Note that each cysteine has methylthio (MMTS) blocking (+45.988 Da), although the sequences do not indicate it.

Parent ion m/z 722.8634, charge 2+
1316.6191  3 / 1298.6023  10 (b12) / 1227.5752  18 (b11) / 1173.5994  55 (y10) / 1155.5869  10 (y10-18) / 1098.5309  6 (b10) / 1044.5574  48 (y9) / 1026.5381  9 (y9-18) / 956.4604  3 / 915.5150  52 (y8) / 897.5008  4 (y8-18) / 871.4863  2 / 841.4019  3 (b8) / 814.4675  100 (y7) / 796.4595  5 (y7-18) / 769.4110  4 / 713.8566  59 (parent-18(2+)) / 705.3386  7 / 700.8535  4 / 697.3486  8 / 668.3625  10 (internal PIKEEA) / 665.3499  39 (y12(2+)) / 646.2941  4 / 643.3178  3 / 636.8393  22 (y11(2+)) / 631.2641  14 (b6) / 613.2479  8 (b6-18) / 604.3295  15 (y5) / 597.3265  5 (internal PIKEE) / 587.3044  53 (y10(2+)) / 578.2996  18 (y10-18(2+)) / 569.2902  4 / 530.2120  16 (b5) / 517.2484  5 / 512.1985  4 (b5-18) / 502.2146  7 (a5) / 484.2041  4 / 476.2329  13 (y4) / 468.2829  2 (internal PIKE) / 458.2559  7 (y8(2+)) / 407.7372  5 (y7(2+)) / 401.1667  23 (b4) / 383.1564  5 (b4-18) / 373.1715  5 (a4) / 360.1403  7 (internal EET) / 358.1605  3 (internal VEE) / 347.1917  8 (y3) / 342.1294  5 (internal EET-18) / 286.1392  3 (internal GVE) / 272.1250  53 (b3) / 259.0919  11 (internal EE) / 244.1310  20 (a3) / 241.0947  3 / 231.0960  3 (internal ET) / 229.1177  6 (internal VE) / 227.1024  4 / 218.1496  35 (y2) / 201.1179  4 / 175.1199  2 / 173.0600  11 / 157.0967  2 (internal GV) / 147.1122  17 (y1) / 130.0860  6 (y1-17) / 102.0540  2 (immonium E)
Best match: DGVEETPIKEEAK
P(correct): 99%
Modified residues: none
Error: +2.0 ppm
Matched intensity: 92%
Bonds covered: 11 of 12
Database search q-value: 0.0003
Protein's organism: Heligmosomoides polygyrus
Measured neutral mass: 1443.712 Da

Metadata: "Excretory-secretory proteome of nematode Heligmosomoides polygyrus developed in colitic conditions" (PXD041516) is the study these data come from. Sample source (organism): Heligmosomoides polygyrus bakeri. Experimental condition: material: excretory-secretory products; time: L4 stage (6 days post infection). Digested with trypsin. Acquisition instrument: LTQ Orbitrap Elite.